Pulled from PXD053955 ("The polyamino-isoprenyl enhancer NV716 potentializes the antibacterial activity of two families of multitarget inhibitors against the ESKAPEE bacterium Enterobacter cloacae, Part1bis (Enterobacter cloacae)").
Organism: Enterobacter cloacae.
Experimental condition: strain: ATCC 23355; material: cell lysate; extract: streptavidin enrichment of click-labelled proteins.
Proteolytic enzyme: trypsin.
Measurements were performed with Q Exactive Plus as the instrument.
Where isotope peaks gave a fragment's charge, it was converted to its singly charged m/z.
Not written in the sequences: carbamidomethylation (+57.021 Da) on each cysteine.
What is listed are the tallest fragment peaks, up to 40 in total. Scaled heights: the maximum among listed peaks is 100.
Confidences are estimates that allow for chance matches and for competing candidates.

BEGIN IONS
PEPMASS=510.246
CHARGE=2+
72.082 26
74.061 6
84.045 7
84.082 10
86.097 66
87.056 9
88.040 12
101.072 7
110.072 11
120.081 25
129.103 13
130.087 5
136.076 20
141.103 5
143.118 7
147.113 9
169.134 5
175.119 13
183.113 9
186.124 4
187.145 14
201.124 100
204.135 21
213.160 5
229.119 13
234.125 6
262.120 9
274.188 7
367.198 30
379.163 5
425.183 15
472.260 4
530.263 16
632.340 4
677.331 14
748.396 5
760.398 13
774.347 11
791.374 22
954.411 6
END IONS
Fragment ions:
147.113	y1 +K
204.135	y2 +G
367.198	y3 +Y
530.263	y4 +Y
677.331	y5 +F
791.374	y6 +N
229.119	b2 +DL
129.103	y1-18
130.087	y1-17
186.124	y2-18
774.347	y6-17
88.040	a1
201.124	a2
234.125	int(NF-28)
262.120	int(NF)
425.183	int(NFY)
84.082	Imm-K-17
86.097	Imm-L/I
87.056	Imm-N
120.081	Imm-F
136.076	Imm-Y
Putative IDs:
- DLNFYYGK (secure, 99%)
Theoretical neutral mass: 1018.4760 Da; Intensity explained: 73%; Neutral mass: 1018.477 Da